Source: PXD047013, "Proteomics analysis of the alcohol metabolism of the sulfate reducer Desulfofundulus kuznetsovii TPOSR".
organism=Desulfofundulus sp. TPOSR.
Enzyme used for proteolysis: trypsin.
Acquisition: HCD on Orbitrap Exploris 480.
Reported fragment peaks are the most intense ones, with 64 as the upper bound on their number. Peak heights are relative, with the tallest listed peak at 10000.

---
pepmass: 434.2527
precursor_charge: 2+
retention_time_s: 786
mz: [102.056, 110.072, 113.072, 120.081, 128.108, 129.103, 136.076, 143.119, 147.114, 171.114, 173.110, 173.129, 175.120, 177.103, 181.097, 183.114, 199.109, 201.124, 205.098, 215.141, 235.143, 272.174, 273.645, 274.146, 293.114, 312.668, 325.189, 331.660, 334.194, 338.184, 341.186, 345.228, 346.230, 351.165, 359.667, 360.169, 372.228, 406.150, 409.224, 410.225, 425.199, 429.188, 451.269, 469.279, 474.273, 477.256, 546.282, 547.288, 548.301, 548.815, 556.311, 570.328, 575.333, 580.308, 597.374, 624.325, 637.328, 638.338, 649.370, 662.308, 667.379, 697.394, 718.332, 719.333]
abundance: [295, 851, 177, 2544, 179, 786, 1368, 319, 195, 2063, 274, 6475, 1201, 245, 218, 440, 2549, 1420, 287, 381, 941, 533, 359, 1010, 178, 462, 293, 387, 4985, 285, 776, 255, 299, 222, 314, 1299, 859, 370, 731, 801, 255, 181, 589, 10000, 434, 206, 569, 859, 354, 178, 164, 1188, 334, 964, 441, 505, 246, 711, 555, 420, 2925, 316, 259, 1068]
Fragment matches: y1 147.114 | y4 372.228 | y5 469.279 | y5^2 235.143 | y6 570.328 | y7 667.379 | y7^2 334.194 | b2 201.124 | y1-H2O 129.103 | y7-H2O 649.370 | y7-H2O^2 325.189 | b2-H2O 183.114 | a2 173.129 | int PT-CO 171.114 | int PT-H2O 181.097 | int PT 199.109
Leading candidate: SIPTPPAGK
Confidence: 99%
Next best: nothing close
Modifications: none; Elemental formula: C39H66N10O12; Calculated monoisotopic mass: 866.4862 Da; Mass error: +5.4 ppm; Share of listed intensity explained: 59%; Bond coverage: 5 of 8; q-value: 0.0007; Protein: Endonuclease, Uma2 family (Restriction endonuclease fold) (SAMN02745219_00578, A0A1M6C341); Position in protein: 2-10; Order not shown by the fragments: S1-I2, P6-G8